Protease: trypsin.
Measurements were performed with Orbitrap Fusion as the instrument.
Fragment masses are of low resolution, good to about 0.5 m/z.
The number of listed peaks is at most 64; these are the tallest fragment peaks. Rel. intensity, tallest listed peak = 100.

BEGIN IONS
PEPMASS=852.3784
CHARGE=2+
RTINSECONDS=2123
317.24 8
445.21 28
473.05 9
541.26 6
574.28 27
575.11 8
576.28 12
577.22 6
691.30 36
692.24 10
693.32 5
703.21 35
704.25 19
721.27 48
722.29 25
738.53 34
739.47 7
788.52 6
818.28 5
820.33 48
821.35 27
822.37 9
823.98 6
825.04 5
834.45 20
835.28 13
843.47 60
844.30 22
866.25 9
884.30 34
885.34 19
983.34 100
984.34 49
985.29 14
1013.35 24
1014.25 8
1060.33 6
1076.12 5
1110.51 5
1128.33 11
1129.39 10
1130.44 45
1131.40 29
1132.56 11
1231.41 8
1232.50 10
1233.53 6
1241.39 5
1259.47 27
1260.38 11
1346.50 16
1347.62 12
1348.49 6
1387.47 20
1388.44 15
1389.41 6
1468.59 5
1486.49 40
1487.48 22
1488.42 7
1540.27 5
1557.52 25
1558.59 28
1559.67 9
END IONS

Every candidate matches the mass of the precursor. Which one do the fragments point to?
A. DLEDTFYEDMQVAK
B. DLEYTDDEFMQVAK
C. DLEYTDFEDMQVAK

DLEDTFYEDMQVAK (A).

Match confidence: 0.99
Peaks accounted for: y(8) (983.34) | parent-H2O 2+ (843.47) | y(8) isotope (984.34) | y(7) (820.33) | b(6) (721.27) | y(9) (1130.44) | b(12) (1486.49) | y(6) (691.30) | b(6)-H2O (703.21) | y(12) 2+ (738.53) | b(7) (884.30) | y(9) isotope (1131.40) | b(13) isotope (1558.59) | y(4) (445.21) | b(5) (574.28) | b(10) (1259.47) | y(7) isotope (821.35) | b(13) (1557.52) | b(6) isotope (722.29) | b(8) (1013.35) | b(12) isotope (1487.48) | b(11) (1387.47) | b(6)-H2O isotope (704.25) | b(7) isotope (885.34) | y(11) (1346.50) | b(11) isotope (1388.44) | y(5) (576.28) | y(11) isotope (1347.62) | b(10) isotope (1260.38) | b(9) (1128.33) | y(6) isotope (692.24) | b(4) (473.05) | b(7)-H2O (866.25) | b(8) isotope (1014.25) | b(5) isotope (575.11) | y(3) (317.24) | y(5) isotope (577.22) | b(9)-H2O (1110.51) | b(10)-H2O (1241.39) | b(12)-H2O (1468.59)